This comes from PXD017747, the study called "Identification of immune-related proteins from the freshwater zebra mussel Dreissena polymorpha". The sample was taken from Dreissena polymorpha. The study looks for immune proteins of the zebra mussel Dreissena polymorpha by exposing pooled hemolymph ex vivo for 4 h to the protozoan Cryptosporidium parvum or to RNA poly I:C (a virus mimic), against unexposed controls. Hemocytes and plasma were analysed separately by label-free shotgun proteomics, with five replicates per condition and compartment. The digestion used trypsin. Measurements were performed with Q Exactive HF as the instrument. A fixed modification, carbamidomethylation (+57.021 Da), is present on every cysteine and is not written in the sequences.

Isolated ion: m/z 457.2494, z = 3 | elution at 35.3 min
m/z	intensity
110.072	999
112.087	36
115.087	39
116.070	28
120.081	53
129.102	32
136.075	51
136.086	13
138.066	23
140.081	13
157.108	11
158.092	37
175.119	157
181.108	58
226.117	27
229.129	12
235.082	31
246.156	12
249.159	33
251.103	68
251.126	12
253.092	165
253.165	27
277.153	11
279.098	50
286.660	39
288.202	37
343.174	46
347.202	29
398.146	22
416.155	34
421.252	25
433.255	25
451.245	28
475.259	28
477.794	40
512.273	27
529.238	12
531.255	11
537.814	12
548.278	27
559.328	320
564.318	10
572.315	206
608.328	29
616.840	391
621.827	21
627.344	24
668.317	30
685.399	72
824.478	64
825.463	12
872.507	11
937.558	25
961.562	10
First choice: HDYIRLPQTAR (confidence 99%)
Chemical formula: C60H96N20O17
Theoretical neutral mass: 1368.7262 Da
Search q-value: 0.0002
Protein match: Reelin (DPMN_131701, A0A9D4FR46)
Protein positions: 1840-1850
Taxon: Dreissena polymorpha
Precursor neutral mass: 1368.726 Da
Order taken from the database: none
Marked peaks: 110.072 -> immonium H, 112.087 -> immonium R-NH3, 136.075 -> immonium Y, 157.108 -> y1-H2O, 158.092 -> y1-NH3, 175.119 -> y1, 226.117 -> int(PQ), 229.129 -> y2-NH3, 235.082 -> b2-H2O, 246.156 -> y2, 249.159 -> int(YI-CO), 251.103 -> int(DY-CO), 253.092 -> b2, 277.153 -> int(YI), 279.098 -> int(DY), 286.660 -> y5++, 343.174 -> b5++, 347.202 -> y3, 398.146 -> b3-H2O, 416.155 -> b3, 421.252 -> y7++, 433.255 -> int(YIR), 451.245 -> p-H2O+++, 475.259 -> y4, 477.794 -> y8++, 512.273 -> b8++, 529.238 -> b4, 548.278 -> int(DYIR), 559.328 -> y9++, 572.315 -> y5, 608.328 -> y10-NH3++, 616.840 -> y10++, 668.317 -> b5-NH3, 685.399 -> y6, 824.478 -> y7-NH3, 937.558 -> y8-NH3